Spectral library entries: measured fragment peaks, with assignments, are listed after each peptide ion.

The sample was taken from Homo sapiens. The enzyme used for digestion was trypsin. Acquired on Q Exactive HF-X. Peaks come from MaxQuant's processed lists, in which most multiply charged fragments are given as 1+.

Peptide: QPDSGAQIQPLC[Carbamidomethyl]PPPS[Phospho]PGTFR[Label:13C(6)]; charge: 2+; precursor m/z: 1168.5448
(208.109, 2.6) (b2-H2O);
(328.209, 2.6) (y2);
(370.209, 5.5) (internal-QIQ);
(371.175, 2.7) (internal-PLC[Carbamidomethyl]);
(411.155, 2.6) (b4-NH3);
(419.256, 13.0);
(450.162, 14.6);
(468.173, 15.8) (b5-NH3);
(499.235, 2.5) (internal-QPLC[Carbamidomethyl]);
(511.213, 2.6);
(521.201, 2.6);
(538.227, 3.0) (b6-H2O);
(539.211, 25.4) (b6-NH3);
(547.313, 2.4);
(556.238, 11.0) (b6);
(572.266, 3.4);
(583.331, 36.2) (y5);
(662.346, 2.5);
(666.286, 3.8) (b7-H2O);
(667.270, 20.4) (b7-NH3);
(669.321, 3.2);
(684.293, 5.1) (b7);
(749.404, 12.6) (y7-H3PO4);
(762.333, 6.5);
(779.369, 4.5) (b8-H2O);
(780.354, 31.7) (b8-NH3);
(797.379, 9.1) (b8);
(846.463, 4.9) (y8-H3PO4);
(847.372, 7.4) (y7);
(907.425, 17.8) (b9-H2O);
(925.454, 14.3) (b9);
(943.511, 77.1) (y9-H3PO4);
(961.517, 3.3);
(1005.101, 2.6);
(1005.452, 3.7) (b10-NH3);
(1023.477, 6.4) (y9-H2O);
(1041.488, 54.8) (y9);
(1074.562, 2.9);
(1101.559, 2.6);
(1102.051, 5.8);
(1103.544, 16.4) (y10-H3PO4);
(1112.038, 5.7);
(1119.558, 11.7) (precursor-H3PO4^2);
(1159.555, 4.2) (precursor-H2O^2);
(1183.502, 3.7) (y10-H2O);
(1201.505, 3.4) (y10);
(1216.620, 2.3) (y11-H3PO4);
(1249.590, 2.9);
(1277.593, 9.5) (b12-H2O);
(1295.626, 13.1) (b12);
(1313.677, 68.9) (y12-H3PO4);
(1331.692, 5.8);
(1393.646, 7.4) (y12-H2O);
(1411.653, 28.6) (y12);
(1413.669, 3.5);
(1424.717, 16.3);
(1441.741, 16.3) (y13-H3PO4);
(1522.687, 11.9) (y13-NH3);
(1554.820, 12.5) (y14-H3PO4);
(1637.779, 5.8);
(1652.807, 2.9) (y14);
(1682.875, 4.5) (y15-H3PO4);
(2220.097, 100.0);
(2300.063, 3.1)
Probability correct: 0.99